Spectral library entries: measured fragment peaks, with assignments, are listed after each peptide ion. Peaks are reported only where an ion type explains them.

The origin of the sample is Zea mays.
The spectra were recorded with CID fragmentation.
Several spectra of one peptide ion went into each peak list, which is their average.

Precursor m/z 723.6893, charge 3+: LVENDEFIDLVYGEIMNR
(420.196 | 27)[y3] (533.286 | 19)[y4] (571.256 | 10)[b5]
(662.323 | 34)[y5] (683.280 | 15)[b6-NH3] (700.309 | 11)[b6]
(719.343 | 82)[y6] (830.354 | 15)[b7-NH3] (882.400 | 100)[y7]
(960.465 | 5)[b8] (981.471 | 18)[y8]
Conf.: 0.99

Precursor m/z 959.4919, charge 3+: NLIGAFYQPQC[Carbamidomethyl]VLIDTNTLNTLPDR
(341.215 | 24)[b3] (349.181 | 33)[y6-H2O++] (387.195 | 100)[y3]
(388.193 | 28)[y3 M+1] (469.269 | 26)[b5] (500.277 | 22)[y4]
(598.295 | 21)[int PQC[Carbamidomethyl]VL] (601.326 | 20)[y5] (616.334 | 21)[b6]
(621.299 | 18)[y11-H2O++] (715.365 | 59)[y6] (779.397 | 21)[b7]
(828.443 | 31)[y7] (829.457 | 25)[y7 M+1] (890.436 | 20)[b8-NH3]
(907.452 | 77)[b8] (928.440 | 52)[y16-NH3++] (929.488 | 36)[y8]
(985.490 | 38)[y17++] (1041.004 | 17)[y18-NH3++] (1043.538 | 23)[y9]
(1259.621 | 29)[y11] (1260.609 | 35)[y11 M+1]
Conf.: 0.99

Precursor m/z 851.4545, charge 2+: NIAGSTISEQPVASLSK
(228.130 | 23)[b2] (299.165 | 32)[b3] (434.253 | 31)[y4]
(443.220 | 19)[b5] (505.289 | 34)[y5] (526.253 | 32)[b6-H2O]
(544.265 | 26)[b6] (639.336 | 49)[b7-H2O] (640.331 | 23)[b7-H2O M+1]
(657.346 | 31)[b7] (701.408 | 95)[y7] (737.881 | 79)[y15++]
(829.465 | 37)[y8] (842.438 | 26)[p-H2O++] (958.508 | 33)[y9]
(1001.476 | 27)[b10] (1045.539 | 100)[y10] (1158.620 | 25)[y11]
(1259.666 | 23)[y12] (1403.719 | 23)[y14]
Conf.: 0.99

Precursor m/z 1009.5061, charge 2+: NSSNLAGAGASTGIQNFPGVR
(385.139 | 21)[b4-H2O] (403.148 | 19)[b4] (428.253 | 100)[y4]
(488.239 | 19)[a5] (516.235 | 72)[b5] (569.257 | 17)[b6-H2O]
(570.245 | 34)[b6-NH3] (575.320 | 35)[y5] (587.269 | 71)[b6]
(627.263 | 25)[b7-NH3] (644.289 | 29)[b7] (689.363 | 48)[y6]
(697.314 | 19)[b8-H2O] (698.302 | 38)[b8-NH3] (715.326 | 70)[b8]
(772.344 | 29)[b9] (817.422 | 64)[y7] (826.358 | 21)[b10-NH3]
(843.385 | 52)[b10] (930.411 | 17)[b11] (930.510 | 9)[y8]
(987.531 | 35)[y9] (1000.490 | 33)[p-H2O++] (1000.987 | 64)[p-NH3++]
(1013.445 | 17)[b12-H2O] (1031.460 | 12)[b12] (1088.479 | 9)[b13]
(1088.567 | 31)[y10] (1175.608 | 34)[y11] (1201.570 | 22)[b14]
(1303.660 | 39)[y13] (1374.697 | 19)[y14] (1431.721 | 26)[y15]
(1590.723 | 9)[b17]
Conf.: 0.99

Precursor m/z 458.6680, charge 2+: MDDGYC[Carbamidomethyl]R
(318.120 | 5)[y2-NH3] (335.144 | 13)[y2] (498.208 | 11)[y3]
(555.226 | 34)[y4] (653.222 | 4)[y5-NH3] (670.252 | 58)[y5]
(767.269 | 10)[y6-H2O] (785.276 | 100)[y6]
Conf.: 0.99